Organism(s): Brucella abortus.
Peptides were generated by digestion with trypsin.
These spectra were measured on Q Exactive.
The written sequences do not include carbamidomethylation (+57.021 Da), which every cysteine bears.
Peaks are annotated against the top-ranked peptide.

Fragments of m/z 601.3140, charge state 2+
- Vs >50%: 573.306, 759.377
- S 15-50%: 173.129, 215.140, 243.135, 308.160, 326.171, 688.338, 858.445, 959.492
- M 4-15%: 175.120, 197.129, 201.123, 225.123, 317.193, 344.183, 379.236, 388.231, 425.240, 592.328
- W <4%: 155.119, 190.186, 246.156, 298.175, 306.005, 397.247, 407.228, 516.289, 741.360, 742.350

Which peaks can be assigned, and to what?
y8: 759.377
y6: 573.306
y7: 688.338
y10: 959.492
a2: 215.140
y9: 858.445
b3-H2O: 326.171
internal TV-CO: 173.129
b2: 243.135
b2-H2O: 225.123
y1: 175.120
internal TV: 201.123
y4: 388.231
b3: 344.183
b4-H2O: 425.240
y3: 317.193
y8-H2O: 741.360
y8-NH3: 742.350
y2: 246.156
y5: 516.289

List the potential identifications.
ELTVADGQAAAR
Assignment confidence: 0.99
Other contenders: none close

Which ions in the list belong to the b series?
b2 and b3.